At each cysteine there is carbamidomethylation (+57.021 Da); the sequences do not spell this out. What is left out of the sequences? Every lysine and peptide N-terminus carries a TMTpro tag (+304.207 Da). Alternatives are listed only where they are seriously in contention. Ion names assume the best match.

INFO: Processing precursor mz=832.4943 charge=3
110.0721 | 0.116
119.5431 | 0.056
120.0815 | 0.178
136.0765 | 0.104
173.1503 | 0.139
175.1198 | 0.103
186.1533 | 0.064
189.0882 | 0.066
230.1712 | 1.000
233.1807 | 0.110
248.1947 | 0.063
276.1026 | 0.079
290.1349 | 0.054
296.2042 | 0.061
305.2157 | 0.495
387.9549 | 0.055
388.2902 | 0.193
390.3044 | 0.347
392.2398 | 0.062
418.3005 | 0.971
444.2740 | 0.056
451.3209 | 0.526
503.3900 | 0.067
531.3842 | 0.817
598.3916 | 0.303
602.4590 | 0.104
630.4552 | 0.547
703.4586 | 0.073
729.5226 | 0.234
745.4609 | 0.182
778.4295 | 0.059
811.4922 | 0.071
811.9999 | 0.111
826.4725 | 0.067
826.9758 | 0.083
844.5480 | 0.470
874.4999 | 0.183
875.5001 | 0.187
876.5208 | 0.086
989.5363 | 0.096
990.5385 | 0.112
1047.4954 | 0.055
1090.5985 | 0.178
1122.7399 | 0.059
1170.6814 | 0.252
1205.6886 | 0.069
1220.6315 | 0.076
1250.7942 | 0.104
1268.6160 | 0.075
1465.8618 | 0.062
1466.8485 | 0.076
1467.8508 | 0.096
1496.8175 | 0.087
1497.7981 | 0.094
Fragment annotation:
- y1, 451.3209
- y2, 598.3916
- y3, 745.4609
- y4, 874.4999
- y5, 989.5363
- y8 2+, 826.4725
- b1, 418.3005
- b2, 531.3842
- b3, 630.4552
- b4, 729.5226
- b5, 844.5480
- b7 2+, 703.4586
- b9 2+, 811.4922
- a1, 390.3044
- a2, 503.3900
- a3, 602.4590
- int(DKET), 778.4295
- immonium F, 120.0815
- intact tag, 305.2157
- b9 2+ M+1, 811.9999
- y8 2+ M+1, 826.9758
- y4 M+1, 875.5001
- y5 M+1, 990.5385
Potential peptides:
1. LLVVDKETDEFFK | high
Modifications: only the fixed ones; Molecular formula: C98[13C]21H190N18[15N]6O32; Theoretical neutral mass: 2494.4505 Da; Precursor mass error: +4.2 ppm; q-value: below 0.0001; Protein's organism: Mus musculus; Precursor neutral mass: 2494.461 Da

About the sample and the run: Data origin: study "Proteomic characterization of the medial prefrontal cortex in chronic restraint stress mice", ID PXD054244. This sample is of Mus musculus origin. Sample conditions: material: medial prefrontal cortex. The protease used was trypsin. Run on Orbitrap Fusion Lumos.